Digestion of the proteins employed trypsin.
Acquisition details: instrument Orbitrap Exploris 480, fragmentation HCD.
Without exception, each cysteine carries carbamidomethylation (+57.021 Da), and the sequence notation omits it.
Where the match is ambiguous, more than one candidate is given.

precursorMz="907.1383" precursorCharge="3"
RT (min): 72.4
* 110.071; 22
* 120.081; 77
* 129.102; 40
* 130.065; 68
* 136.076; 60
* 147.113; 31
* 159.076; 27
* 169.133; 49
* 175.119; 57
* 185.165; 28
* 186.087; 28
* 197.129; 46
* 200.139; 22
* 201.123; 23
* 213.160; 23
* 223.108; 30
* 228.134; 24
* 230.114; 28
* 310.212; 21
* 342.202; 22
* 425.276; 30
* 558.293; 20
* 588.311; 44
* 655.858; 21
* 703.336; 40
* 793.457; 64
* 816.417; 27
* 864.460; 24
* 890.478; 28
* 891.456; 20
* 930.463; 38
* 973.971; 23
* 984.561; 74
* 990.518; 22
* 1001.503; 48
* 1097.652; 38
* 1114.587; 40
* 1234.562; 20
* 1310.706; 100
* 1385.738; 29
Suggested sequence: QVLEGVAWQDPSVPVLANIDGQEVR
Conf.: high, 90%
Calculated monoisotopic mass: 2718.3977 Da | Intensity explained: 34% | Backbone bonds with an ion: 9 of 24 | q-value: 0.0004 | Order taken from the database: Q1-V2, L3-V13, P14-V15, G21-V24
Fragment assignments:
* 175.12 = y1
* 200.14 = a2
* 228.13 = b2
* 310.21 = internal PVL
* 342.20 = internal VLE
* 588.31 = y5
* 655.86 = y12 2+
* 703.34 = y6
* 816.42 = y7
* 930.46 = y8
* 1001.50 = y9
* 1114.59 = y10
* 1310.71 = y12